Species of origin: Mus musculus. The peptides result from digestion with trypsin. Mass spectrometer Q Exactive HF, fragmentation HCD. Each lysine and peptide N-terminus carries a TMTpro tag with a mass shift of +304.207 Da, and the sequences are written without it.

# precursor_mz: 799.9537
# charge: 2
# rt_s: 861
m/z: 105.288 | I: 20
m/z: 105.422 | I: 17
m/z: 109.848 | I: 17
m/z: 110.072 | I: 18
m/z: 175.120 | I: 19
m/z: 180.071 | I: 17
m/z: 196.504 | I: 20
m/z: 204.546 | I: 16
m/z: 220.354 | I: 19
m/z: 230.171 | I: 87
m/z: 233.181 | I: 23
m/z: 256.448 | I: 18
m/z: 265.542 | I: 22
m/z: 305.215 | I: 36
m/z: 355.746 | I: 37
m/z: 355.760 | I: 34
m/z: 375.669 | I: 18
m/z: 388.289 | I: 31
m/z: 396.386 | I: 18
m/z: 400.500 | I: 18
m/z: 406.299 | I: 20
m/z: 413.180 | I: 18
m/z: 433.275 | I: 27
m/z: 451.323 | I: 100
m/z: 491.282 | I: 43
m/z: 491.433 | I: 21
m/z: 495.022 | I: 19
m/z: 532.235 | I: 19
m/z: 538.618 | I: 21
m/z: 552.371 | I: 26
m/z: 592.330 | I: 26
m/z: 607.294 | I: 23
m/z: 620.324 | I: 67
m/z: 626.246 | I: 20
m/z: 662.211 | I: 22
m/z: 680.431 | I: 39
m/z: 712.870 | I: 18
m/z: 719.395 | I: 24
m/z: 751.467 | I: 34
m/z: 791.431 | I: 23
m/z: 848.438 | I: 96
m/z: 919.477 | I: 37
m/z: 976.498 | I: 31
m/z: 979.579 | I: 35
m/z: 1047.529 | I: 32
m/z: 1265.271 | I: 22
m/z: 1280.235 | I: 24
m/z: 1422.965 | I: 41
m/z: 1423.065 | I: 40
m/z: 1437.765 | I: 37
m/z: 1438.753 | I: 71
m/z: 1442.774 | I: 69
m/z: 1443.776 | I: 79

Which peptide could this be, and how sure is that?
GEEVEAGATK
Assignment confidence: 99%

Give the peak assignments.
305.215 tag ion, 451.323 y1, 491.282 b2, 552.371 y2, 592.330 a3, 620.324 b3, 680.431 y4, 719.395 b4, 751.467 y5, 848.438 b5, 919.477 b6, 976.498 b7, 979.579 y7, 1047.529 b8

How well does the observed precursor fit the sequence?
Theoretical m/z = 799.9477, thus error = +7.5 ppm.

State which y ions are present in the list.
y1, y2, y4, y5 and y7.

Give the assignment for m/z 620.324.
At m/z 620.324: b3, corresponding to the first 3 residues (GEE), charge 1+.